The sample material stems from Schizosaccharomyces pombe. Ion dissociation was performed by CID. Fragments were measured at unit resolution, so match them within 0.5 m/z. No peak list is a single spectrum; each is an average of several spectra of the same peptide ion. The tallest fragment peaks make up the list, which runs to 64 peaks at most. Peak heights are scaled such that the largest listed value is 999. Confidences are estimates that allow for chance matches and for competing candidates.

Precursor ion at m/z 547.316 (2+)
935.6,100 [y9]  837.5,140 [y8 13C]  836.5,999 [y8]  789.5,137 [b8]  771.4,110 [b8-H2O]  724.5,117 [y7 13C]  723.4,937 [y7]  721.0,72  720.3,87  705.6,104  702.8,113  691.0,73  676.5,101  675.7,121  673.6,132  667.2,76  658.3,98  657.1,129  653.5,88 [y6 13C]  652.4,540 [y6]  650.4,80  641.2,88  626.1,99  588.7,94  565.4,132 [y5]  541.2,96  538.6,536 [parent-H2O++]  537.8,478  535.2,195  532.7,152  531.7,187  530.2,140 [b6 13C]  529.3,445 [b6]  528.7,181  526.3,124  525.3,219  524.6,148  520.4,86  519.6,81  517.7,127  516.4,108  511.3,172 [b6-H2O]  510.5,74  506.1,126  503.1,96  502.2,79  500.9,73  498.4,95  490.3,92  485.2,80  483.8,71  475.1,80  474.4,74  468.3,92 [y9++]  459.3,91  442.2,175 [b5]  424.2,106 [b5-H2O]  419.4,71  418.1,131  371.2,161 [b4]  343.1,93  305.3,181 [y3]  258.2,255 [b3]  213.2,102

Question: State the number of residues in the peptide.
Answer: It has 11 residues.

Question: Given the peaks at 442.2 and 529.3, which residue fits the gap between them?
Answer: With a residue mass of 87.0, serine (S) matches the gap of 87.1.

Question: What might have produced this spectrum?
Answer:
1) TGVIASFLSAK, very strong

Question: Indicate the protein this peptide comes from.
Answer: Phosphoacetylglucosamine mutase 2 (SPAC1296.01c, Q09770), residues 54 to 64.

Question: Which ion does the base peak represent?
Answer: The m/z 836.5 peak is y8, meaning the last 8 residues (IASFLSAK), charge 1+.

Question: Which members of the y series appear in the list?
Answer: y3, y5, y6, y7, y8 and y9.

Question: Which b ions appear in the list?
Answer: b3, b4, b5, b6 and b8.